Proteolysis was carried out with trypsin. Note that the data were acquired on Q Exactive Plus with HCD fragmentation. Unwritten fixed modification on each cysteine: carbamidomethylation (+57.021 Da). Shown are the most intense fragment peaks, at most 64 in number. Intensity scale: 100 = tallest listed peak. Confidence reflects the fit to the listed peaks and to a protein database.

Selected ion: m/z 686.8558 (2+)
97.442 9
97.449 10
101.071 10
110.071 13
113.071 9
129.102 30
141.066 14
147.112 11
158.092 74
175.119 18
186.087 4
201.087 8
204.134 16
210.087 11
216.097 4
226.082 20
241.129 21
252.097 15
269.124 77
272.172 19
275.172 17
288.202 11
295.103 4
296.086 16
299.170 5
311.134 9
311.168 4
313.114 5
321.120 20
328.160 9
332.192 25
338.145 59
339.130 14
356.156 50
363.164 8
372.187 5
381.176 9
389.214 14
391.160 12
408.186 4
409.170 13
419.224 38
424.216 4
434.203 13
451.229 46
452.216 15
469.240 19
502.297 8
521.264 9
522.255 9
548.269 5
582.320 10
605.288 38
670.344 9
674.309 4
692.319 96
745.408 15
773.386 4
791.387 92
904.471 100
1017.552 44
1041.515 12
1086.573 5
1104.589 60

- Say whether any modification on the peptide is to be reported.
  Yes. Modification(s): an acetaldehyde adduct on the N-terminus.

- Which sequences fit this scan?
  (+26)-NQSIIVSGESGAGK
Certainty: probable, 85%
Other contenders: none in contention

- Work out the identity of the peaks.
  147.112 = y1 +K; 204.134 = y2 +G; 275.172 = y3 +A; 332.192 = y4 +G; 419.224 = y5 +S; 548.269 = y6 +E; 605.288 = y7 +G; 692.319 = y8 +S; 791.387 = y9 +V; 904.471 = y10 +I; 1017.552 = y11 +I; 1104.589 = y12 +S; 141.066 = b1 +(+26)-N; 269.124 = b2 +Q; 356.156 = b3 +S; 469.240 = b4 +I; 582.320 = b5 +I; 1041.515 = b10; 129.102 = y1-18; 674.309 = y8-18; 1086.573 = y12-18; 252.097 = b2-17; 338.145 = b3-18; 339.130 = b3-17; 451.229 = b4-18; 452.216 = b4-17; 113.071 = a1; 241.129 = a2; 328.160 = a3; 186.087 = int. GAG; 216.097 = int. QS; 101.071 = Q immonium